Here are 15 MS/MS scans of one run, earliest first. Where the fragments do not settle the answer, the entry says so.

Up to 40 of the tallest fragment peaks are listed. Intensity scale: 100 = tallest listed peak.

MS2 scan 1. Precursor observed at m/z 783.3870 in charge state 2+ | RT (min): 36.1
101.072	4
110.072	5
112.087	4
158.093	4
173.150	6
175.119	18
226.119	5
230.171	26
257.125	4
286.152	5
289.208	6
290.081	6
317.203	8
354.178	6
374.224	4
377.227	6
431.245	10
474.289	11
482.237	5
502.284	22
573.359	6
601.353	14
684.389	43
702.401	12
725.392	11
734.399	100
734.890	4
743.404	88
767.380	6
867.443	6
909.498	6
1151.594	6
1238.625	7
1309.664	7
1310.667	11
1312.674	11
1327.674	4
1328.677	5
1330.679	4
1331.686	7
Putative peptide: (tmt)-SGGAVT(ph)PQQQQR
Confidence: 0.99
Formula: C58[13C]4H106N20[15N]O24P
Matched intensity: 63%
Source protein: Adenylate cyclase type 5 (Adcy5, P84309)
Location: 57-68
Species: Mus musculus
Peak identities:
101.072	4	imm(Q)
110.072	5	?
112.087	4	imm(R-NH3)
158.093	4	y1-NH3
173.150	6	?
175.119	18	y1
226.119	5	int. PQ
230.171	26	intact tag
257.125	4	int. QQ
286.152	5	y2-NH3
289.208	6	a1
290.081	6	?
317.203	8	b1
354.178	6	int. PQQ
374.224	4	b2
377.227	6	?
431.245	10	b3
474.289	11	a4
482.237	5	int. PQQQ
502.284	22	b4
573.359	6	a5
601.353	14	b5
684.389	43	b6-H3PO4
702.401	12	?
725.392	11	?
734.399	100	prec-H3PO4^2+
734.890	4	?
743.404	88	?
767.380	6	y6-NH3
867.443	6	y7-H3PO4
909.498	6	b8-H3PO4
1151.594	6	y11-H3PO4
1238.625	7	?
1309.664	7	?
1310.667	11	?
1312.674	11	?
1327.674	4	?
1328.677	5	?
1330.679	4	?
1331.686	7	?

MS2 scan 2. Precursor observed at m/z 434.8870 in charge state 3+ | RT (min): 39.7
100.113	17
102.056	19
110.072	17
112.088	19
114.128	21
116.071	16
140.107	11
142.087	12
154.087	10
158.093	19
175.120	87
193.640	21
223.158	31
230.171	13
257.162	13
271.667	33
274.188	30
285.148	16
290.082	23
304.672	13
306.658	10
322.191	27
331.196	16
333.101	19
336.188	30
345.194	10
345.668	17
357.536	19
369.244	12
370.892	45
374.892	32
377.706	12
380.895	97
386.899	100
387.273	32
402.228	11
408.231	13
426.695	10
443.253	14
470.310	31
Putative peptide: (tmt)-RSS(ph)EM(ox)LVR
Confidence: 0.75
Alternatives: (tmt)-RS(ph)SEM(ox)LVR (0.25)
Source protein: Kinesin light chain 2 (Klc2, O88448)
Location: 549-556
Species: Mus musculus
Peak identities for the leading candidate:
100.113	17	?
102.056	19	imm(E)
110.072	17	?
112.088	19	imm(R-NH3)
114.128	21	?
116.071	16	?
140.107	11	?
142.087	12	?
154.087	10	?
158.093	19	y1-NH3
175.120	87	y1
193.640	21	b1^2+
223.158	31	?
230.171	13	intact tag
257.162	13	y2-NH3
271.667	33	b3-H3PO4^2+
274.188	30	y2
285.148	16	?
290.082	23	?
304.672	13	?
306.658	10	?
322.191	27	?
331.196	16	?
333.101	19	?
336.188	30	b4-H3PO4^2+
345.194	10	?
345.668	17	?
357.536	19	?
369.244	12	?
370.892	45	?
374.892	32	?
377.706	12	?
380.895	97	?
386.899	100	?
387.273	32	y3
402.228	11	prec-H3PO4^3+
408.231	13	?
426.695	10	?
443.253	14	?
470.310	31	y4-CH4SO

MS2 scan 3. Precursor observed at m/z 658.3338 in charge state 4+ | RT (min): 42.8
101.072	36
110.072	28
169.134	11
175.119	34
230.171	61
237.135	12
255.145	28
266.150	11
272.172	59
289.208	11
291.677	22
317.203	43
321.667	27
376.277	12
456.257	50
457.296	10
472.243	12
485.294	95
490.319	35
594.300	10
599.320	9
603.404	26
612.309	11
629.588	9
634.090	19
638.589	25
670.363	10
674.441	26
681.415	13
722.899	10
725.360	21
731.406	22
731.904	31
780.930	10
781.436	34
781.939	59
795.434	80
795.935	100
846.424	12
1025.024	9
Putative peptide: (tmt)-SPAPVQSPRPQSQPPHSS(ph)PSPR
Confidence: 0.70
Alternatives: (tmt)-SPAPVQSPRPQSQPPHS(ph)SPSPR (0.20)
Peak identities for the leading candidate:
101.072	36	imm(Q)
110.072	28	imm(H)
169.134	11	?
175.119	34	y1
230.171	61	intact tag
237.135	12	?
255.145	28	y2-NH3
266.150	11	int. PAP
272.172	59	y2
289.208	11	a1
291.677	22	?
317.203	43	b1
321.667	27	?
376.277	12	?
456.257	50	y4
457.296	10	a3
472.243	12	y9-H3PO4^2+
485.294	95	b3
490.319	35	?
594.300	10	?
599.320	9	?
603.404	26	?
612.309	11	y6-H3PO4
629.588	9	?
634.090	19	?
638.589	25	?
670.363	10	?
674.441	26	?
681.415	13	b5
722.899	10	b12-NH3^2+
725.360	21	?
731.406	22	b12^2+
731.904	31	b12^2+ isotope
780.930	10	?
781.436	34	?
781.939	59	?
795.434	80	b13^2+
795.935	100	b13^2+ isotope
846.424	12	y8-H3PO4
1025.024	9	?

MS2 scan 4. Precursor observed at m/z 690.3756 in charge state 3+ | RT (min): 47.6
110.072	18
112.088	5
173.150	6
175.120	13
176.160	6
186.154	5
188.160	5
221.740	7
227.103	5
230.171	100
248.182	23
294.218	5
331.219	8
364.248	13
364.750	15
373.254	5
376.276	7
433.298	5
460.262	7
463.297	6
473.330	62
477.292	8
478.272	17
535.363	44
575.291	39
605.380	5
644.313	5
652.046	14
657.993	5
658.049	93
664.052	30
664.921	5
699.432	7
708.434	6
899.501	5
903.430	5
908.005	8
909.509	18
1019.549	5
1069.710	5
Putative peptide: (tmt)-TENS(ph)TSAPAAK(tmt)PK(tmt)
Confidence: 0.55
Alternatives: (tmt)-TENST(ph)SAPAAK(tmt)PK(tmt) (0.20); (tmt)-TENSTS(ph)APAAK(tmt)PK(tmt) (0.15)
Peak identities for the leading candidate:
110.072	18	?
112.088	5	?
173.150	6	?
175.120	13	?
176.160	6	?
186.154	5	?
188.160	5	?
221.740	7	?
227.103	5	?
230.171	100	intact tag
248.182	23	?
294.218	5	?
331.219	8	b1
364.248	13	?
364.750	15	?
373.254	5	?
376.276	7	y1
433.298	5	?
460.262	7	b2
463.297	6	?
473.330	62	y2
477.292	8	?
478.272	17	?
535.363	44	y6^2+
575.291	39	?
605.380	5	?
644.313	5	?
652.046	14	?
657.993	5	?
658.049	93	?
664.052	30	?
664.921	5	y9^2+
699.432	7	y10-H3PO4^2+
708.434	6	?
899.501	5	?
903.430	5	?
908.005	8	?
909.509	18	?
1019.549	5	?
1069.710	5	y6

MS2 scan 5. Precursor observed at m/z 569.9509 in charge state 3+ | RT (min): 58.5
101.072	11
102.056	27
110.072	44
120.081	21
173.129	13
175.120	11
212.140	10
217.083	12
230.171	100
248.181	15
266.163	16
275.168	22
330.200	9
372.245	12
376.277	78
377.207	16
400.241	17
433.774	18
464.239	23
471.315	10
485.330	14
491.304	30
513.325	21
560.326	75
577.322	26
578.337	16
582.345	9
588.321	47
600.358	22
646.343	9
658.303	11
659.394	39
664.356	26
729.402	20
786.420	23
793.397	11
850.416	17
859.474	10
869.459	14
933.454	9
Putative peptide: (tmt)-M(ox)SISEGTVS(ph)DK(tmt)
Confidence: 0.99
Formula: C62[13C]8H121N14[15N]2O28PS
Matched intensity: 67%
Source protein: Microtubule-associated protein 1B (Map1b, P14873)
Location: 1515-1525
Species: Mus musculus
Peak identities:
101.072	11	?
102.056	27	imm(E)
110.072	44	?
120.081	21	?
173.129	13	?
175.120	11	?
212.140	10	?
217.083	12	int. SE
230.171	100	intact tag
248.181	15	?
266.163	16	?
275.168	22	?
330.200	9	y4-H3PO4^2+
372.245	12	?
376.277	78	y1
377.207	16	b1
400.241	17	b2-CH4SO
433.774	18	?
464.239	23	b2
471.315	10	?
485.330	14	?
491.304	30	y2
513.325	21	b3-CH4SO
560.326	75	y3-H3PO4
577.322	26	b3
578.337	16	?
582.345	9	?
588.321	47	?
600.358	22	b4-CH4SO
646.343	9	b4-H2O
658.303	11	y3
659.394	39	y4-H3PO4
664.356	26	b4
729.402	20	b5-CH4SO
786.420	23	b6-CH4SO
793.397	11	b5
850.416	17	b6
859.474	10	?
869.459	14	?
933.454	9	b7-H2O

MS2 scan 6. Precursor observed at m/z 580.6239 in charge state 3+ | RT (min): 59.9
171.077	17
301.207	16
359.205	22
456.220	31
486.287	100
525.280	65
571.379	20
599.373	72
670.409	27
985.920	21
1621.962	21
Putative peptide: (tmt)-AQGLASTSTAPS(ph)PSR
Confidence: 0.85
Formula: C66[13C]4H120N20[15N]O28P
Matched intensity: 78%
Source protein: AN1-type zinc finger protein 2B (Zfand2b, Q91X58)
Location: 152-166
Species: Mus musculus
Peak identities:
171.077	17	?
301.207	16	b1
359.205	22	y3
456.220	31	?
486.287	100	b3
525.280	65	y5-H3PO4
571.379	20	a4
599.373	72	b4
670.409	27	b5
985.920	21	?
1621.962	21	?

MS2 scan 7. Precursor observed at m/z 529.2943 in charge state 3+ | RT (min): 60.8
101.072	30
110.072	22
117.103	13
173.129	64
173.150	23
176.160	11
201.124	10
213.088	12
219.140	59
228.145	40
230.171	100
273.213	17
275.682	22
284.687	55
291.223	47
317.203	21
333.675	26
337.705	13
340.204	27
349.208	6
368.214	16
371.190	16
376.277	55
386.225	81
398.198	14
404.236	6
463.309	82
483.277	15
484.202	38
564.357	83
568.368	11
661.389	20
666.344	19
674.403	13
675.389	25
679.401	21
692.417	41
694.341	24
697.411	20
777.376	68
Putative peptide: (tmt)-SS(ph)PITVQTSK(tmt)
Confidence: 0.98
Formula: C60[13C]8H119N14[15N]2O24P
Matched intensity: 62%
Source protein: Integrator complex subunit 12 (Ints12, Q9D168)
Location: 126-135
Species: Mus musculus
Peak identities:
101.072	30	imm(Q)
110.072	22	?
117.103	13	?
173.129	64	int. TV-CO
173.150	23	?
176.160	11	?
201.124	10	int. TV
213.088	12	?
219.140	59	?
228.145	40	?
230.171	100	intact tag
273.213	17	?
275.682	22	?
284.687	55	?
291.223	47	?
317.203	21	b1
333.675	26	?
337.705	13	y4-H2O^2+
340.204	27	?
349.208	6	?
368.214	16	?
371.190	16	?
376.277	55	y1
386.225	81	b2-H3PO4
398.198	14	?
404.236	6	?
463.309	82	y2
483.277	15	b3-H3PO4
484.202	38	b2
564.357	83	y3
568.368	11	?
661.389	20	?
666.344	19	a4
674.403	13	y4-H2O
675.389	25	y4-NH3
679.401	21	?
692.417	41	y4
694.341	24	b4
697.411	20	b5-H3PO4
777.376	68	b5-H2O

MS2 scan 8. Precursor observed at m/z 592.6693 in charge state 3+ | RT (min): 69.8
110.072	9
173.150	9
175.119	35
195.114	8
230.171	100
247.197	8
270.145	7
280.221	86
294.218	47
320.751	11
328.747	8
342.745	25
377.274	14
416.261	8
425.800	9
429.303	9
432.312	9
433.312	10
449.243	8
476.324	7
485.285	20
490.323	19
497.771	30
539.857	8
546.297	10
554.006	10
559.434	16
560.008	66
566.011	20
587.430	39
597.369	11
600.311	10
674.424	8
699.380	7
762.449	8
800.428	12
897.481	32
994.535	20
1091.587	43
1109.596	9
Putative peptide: (tmt)-K(tmt)PPPTVDS(ph)LQR
Confidence: 0.99
Formula: C70[13C]8H133N18[15N]2O24P
Matched intensity: 70%
Source protein: Teneurin-1 (Tenm1, Q9WTS4)
Location: 208-218
Species: Mus musculus
Peak identities:
110.072	9	?
173.150	9	?
175.119	35	y1
195.114	8	int. PP
230.171	100	intact tag
247.197	8	?
270.145	7	?
280.221	86	?
294.218	47	b1^2+
320.751	11	?
328.747	8	?
342.745	25	b2^2+
377.274	14	?
416.261	8	y3
425.800	9	?
429.303	9	?
432.312	9	?
433.312	10	?
449.243	8	y8-H3PO4^2+
476.324	7	?
485.285	20	y4-H3PO4
490.323	19	b5^2+
497.771	30	y9-H3PO4^2+
539.857	8	b6^2+
546.297	10	y10-H3PO4^2+
554.006	10	?
559.434	16	a1
560.008	66	prec-H3PO4^3+
566.011	20	?
587.430	39	b1
597.369	11	b7^2+
600.311	10	y5-H3PO4
674.424	8	?
699.380	7	y6-H3PO4
762.449	8	?
800.428	12	y7-H3PO4
897.481	32	y8-H3PO4
994.535	20	y9-H3PO4
1091.587	43	y10-H3PO4
1109.596	9	?

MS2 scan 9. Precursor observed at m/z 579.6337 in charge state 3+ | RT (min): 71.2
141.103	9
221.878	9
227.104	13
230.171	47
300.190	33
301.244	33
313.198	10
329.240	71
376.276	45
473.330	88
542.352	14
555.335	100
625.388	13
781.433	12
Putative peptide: (tmt)-VPEPESQTS(ph)PK(tmt)
Confidence: 0.95
Formula: C67[13C]8H124N15[15N]2O27P
Matched intensity: 85%
Source protein: PAN2-PAN3 deadenylation complex catalytic subunit Pan2 (Pan2, Q8BGF7)
Location: 1180-1190
Species: Mus musculus
Peak identities:
141.103	9	?
221.878	9	?
227.104	13	int. PE
230.171	47	intact tag
300.190	33	?
301.244	33	a1
313.198	10	?
329.240	71	b1
376.276	45	y1
473.330	88	y2
542.352	14	y3-H3PO4
555.335	100	b3
625.388	13	?
781.433	12	b5

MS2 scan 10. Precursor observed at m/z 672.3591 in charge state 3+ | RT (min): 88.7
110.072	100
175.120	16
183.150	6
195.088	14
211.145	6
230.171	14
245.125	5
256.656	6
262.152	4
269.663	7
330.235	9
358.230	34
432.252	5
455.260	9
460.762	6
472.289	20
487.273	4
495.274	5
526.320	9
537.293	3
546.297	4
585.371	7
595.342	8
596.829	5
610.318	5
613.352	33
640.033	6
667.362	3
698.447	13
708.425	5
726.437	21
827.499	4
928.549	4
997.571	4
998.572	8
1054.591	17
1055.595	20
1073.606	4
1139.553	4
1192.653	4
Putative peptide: (tmt)-QPASLHGS(ph)TELLPLSR
Confidence: 0.98
Formula: C82[13C]4H145N23[15N]O29P
Matched intensity: 87%
Source protein: Rab GTPase-binding effector protein 2 (Rabep2, Q91WG2)
Location: 173-188
Species: Mus musculus
Peak identities:
110.072	100	imm(H)
175.120	16	y1
183.150	6	int. LP-CO
195.088	14	int. HG
211.145	6	int. LP
230.171	14	intact tag
245.125	5	y2-NH3
256.656	6	?
262.152	4	y2
269.663	7	?
330.235	9	a1
358.230	34	b1
432.252	5	b6^2+
455.260	9	y4-NH3
460.762	6	b7^2+
472.289	20	y4
487.273	4	?
495.274	5	b8-H3PO4^2+
526.320	9	b3
537.293	3	?
546.297	4	?
585.371	7	y5
595.342	8	b4-H2O
596.829	5	?
610.318	5	b10-H3PO4^2+
613.352	33	b4
640.033	6	?
667.362	3	?
698.447	13	a5
708.425	5	b5-H2O
726.437	21	b5
827.499	4	y7
928.549	4	y8
997.571	4	y9-H3PO4
998.572	8	?
1054.591	17	y10-H3PO4
1055.595	20	y10-H3PO4 isotope
1073.606	4	?
1139.553	4	?
1192.653	4	?

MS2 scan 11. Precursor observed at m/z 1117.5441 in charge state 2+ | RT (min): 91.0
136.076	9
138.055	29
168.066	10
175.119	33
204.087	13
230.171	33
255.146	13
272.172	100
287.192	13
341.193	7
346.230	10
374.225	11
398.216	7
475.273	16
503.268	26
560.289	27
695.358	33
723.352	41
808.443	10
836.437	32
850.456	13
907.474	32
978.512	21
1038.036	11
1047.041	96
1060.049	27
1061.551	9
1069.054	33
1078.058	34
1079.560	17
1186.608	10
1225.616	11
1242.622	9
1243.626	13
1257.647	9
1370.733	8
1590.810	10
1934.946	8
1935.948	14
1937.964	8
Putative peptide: (tmt)-GSEGYLAATYPAVGQTS(ph)PR
Confidence: 0.98
Formula: C92[13C]4H150N24[15N]O34P
Matched intensity: 59%
Source protein: Neurofibromin (Nf1, Q04690)
Location: 2501-2519
Species: Mus musculus
Peak identities:
136.076	9	imm(Y)
138.055	29	?
168.066	10	?
175.119	33	y1
204.087	13	?
230.171	33	intact tag
255.146	13	y2-NH3
272.172	100	y2
287.192	13	b1
341.193	7	y3-H3PO4
346.230	10	a2
374.225	11	b2
398.216	7	?
475.273	16	a3
503.268	26	b3
560.289	27	b4
695.358	33	a5
723.352	41	b5
808.443	10	a6
836.437	32	b6
850.456	13	?
907.474	32	b7
978.512	21	b8
1038.036	11	?
1047.041	96	?
1060.049	27	?
1061.551	9	b9-H2O
1069.054	33	?
1078.058	34	?
1079.560	17	b9
1186.608	10	?
1225.616	11	?
1242.622	9	b10
1243.626	13	b10 isotope
1257.647	9	?
1370.733	8	?
1590.810	10	?
1934.946	8	?
1935.948	14	?
1937.964	8	?

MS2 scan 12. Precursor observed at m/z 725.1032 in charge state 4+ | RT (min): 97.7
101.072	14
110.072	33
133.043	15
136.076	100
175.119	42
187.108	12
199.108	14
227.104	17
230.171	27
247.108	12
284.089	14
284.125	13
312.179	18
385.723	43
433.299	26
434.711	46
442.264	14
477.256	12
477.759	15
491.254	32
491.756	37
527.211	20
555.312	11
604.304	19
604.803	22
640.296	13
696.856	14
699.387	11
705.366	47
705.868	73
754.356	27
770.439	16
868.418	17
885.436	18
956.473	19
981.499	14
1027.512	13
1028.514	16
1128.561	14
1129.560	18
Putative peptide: (tmt)-RVS(ph)TDLPEGQDVYTAAC(cam)NSVIHR
Confidence: 0.70
Alternatives: (tmt)-RVST(ph)DLPEGQDVYTAAC(cam)NSVIHR (0.20)
Source protein: HECT-type E3 ubiquitin transferase (Herc1, E9PZP8)
Location: 1426-1448
Species: Mus musculus
Peak identities for the leading candidate:
101.072	14	imm(Q)
110.072	33	imm(H)
133.043	15	imm(C(cam))
136.076	100	imm(Y)
175.119	42	y1
187.108	12	int. SV
199.108	14	int. PE-CO
227.104	17	int. PE
230.171	27	intact tag
247.108	12	?
284.089	14	?
284.125	13	int. PEG
312.179	18	y2
385.723	43	b5-H3PO4^2+
433.299	26	?
434.711	46	b5^2+
442.264	14	b6-H3PO4^2+
477.256	12	?
477.759	15	?
491.254	32	b6^2+
491.756	37	b6^2+ isotope
527.211	20	int. PEGQD
555.312	11	b8-H3PO4^2+
604.304	19	b8^2+
604.803	22	b8^2+ isotope
640.296	13	?
696.856	14	?
699.387	11	?
705.366	47	b11-H3PO4^2+
705.868	73	b11-H3PO4^2+ isotope
754.356	27	b11^2+
770.439	16	b5-H3PO4
868.418	17	b5
885.436	18	y7
956.473	19	y8
981.499	14	b6
1027.512	13	y9
1028.514	16	y9 isotope
1128.561	14	y10
1129.560	18	y10 isotope

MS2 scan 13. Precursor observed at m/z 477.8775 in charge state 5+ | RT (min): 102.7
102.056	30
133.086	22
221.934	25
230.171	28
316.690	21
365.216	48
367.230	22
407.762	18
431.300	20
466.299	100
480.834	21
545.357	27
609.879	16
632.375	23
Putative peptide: (tmt)-HVPS(ph)PLNLEEVQK(tmt)K(tmt)
Confidence: 0.99
Formula: C96[13C]12H181N23[15N]3O31P
Matched intensity: 85%
Source protein: SH3-containing GRB2-like protein 3-interacting protein 1 (Sgip1, Q8VD37)
Location: 368-381
Species: Mus musculus
Peak identities:
102.056	30	imm(E)
133.086	22	?
221.934	25	?
230.171	28	intact tag
316.690	21	b4-H3PO4^2+
365.216	48	b5-H3PO4^2+
367.230	22	b1
407.762	18	?
431.300	20	y3^2+
466.299	100	b2
480.834	21	y4^2+
545.357	27	y5^2+
609.879	16	y6^2+
632.375	23	b4-H3PO4

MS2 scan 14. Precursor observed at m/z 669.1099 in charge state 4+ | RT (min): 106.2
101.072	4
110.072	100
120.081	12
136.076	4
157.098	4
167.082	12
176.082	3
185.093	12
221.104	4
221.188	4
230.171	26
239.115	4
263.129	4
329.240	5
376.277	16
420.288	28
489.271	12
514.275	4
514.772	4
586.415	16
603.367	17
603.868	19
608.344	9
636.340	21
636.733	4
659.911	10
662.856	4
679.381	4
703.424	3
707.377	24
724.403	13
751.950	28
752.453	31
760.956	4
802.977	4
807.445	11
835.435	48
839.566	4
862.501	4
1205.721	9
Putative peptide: (tmt)-VC(cam)FAQHTPSLPAES(ph)PRPLK(tmt)
Confidence: 0.99
Formula: C111[13C]8H192N29[15N]2O34PS
Matched intensity: 90%
Source protein: H(+)/Cl(-) exchange transporter 3 (Clcn3, P51791)
Location: 732-750
Species: Mus musculus
Peak identities:
101.072	4	imm(Q)
110.072	100	imm(H)
120.081	12	imm(F)
136.076	4	?
157.098	4	int. PS-CO
167.082	12	int. PS-H2O
176.082	3	?
185.093	12	int. PS
221.104	4	int. HT-H2O
221.188	4	?
230.171	26	intact tag
239.115	4	int. HT
263.129	4	?
329.240	5	b1
376.277	16	y1
420.288	28	y5^2+
489.271	12	b2
514.275	4	?
514.772	4	?
586.415	16	y3
603.367	17	y9-H3PO4^2+
603.868	19	y9-H3PO4^2+ isotope
608.344	9	a3
636.340	21	b3
636.733	4	?
659.911	10	y10-H3PO4^2+
662.856	4	?
679.381	4	a4
703.424	3	y11-H3PO4^2+
707.377	24	b4
724.403	13	?
751.950	28	y12-H3PO4^2+
752.453	31	y12-H3PO4^2+ isotope
760.956	4	?
802.977	4	?
807.445	11	a5
835.435	48	b5
839.566	4	y5
862.501	4	?
1205.721	9	y9-H3PO4

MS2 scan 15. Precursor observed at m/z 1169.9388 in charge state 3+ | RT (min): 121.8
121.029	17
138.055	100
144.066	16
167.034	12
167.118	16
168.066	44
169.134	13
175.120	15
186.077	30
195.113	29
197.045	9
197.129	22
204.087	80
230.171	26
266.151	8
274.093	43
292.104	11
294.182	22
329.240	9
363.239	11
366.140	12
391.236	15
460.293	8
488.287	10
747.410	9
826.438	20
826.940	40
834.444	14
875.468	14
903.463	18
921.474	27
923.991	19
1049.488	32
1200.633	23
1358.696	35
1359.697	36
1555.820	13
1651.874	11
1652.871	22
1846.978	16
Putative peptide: (tmt)-VSTETSSPLS(ph)PPAVPPPPVPVLPGTSSSQTER
Confidence: 0.85
Formula: C148[13C]4H249N37[15N]O54P
Matched intensity: 36%
Source protein: Ras and Rab interactor 1 (Rin1, Q921Q7)
Location: 237-268
Species: Mus musculus
Peak identities:
121.029	17	?
138.055	100	?
144.066	16	?
167.034	12	?
167.118	16	?
168.066	44	?
169.134	13	?
175.120	15	y1
186.077	30	?
195.113	29	?
197.045	9	?
197.129	22	?
204.087	80	?
230.171	26	intact tag
266.151	8	int. PPA
274.093	43	?
292.104	11	?
294.182	22	int. VPP
329.240	9	b1
363.239	11	?
366.140	12	?
391.236	15	int. VPPP
460.293	8	?
488.287	10	int. PPPPV
747.410	9	b5
826.438	20	y16^2+
826.940	40	?
834.444	14	b6
875.468	14	?
903.463	18	b7-H2O
921.474	27	b7
923.991	19	?
1049.488	32	y10
1200.633	23	b10-H3PO4
1358.696	35	y13
1359.697	36	y13 isotope
1555.820	13	?
1651.874	11	y16
1652.871	22	?
1846.978	16	?

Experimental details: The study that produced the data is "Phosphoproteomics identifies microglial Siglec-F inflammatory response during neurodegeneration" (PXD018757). Derived from Mus musculus. Enzyme used for proteolysis: trypsin. These are HCD spectra.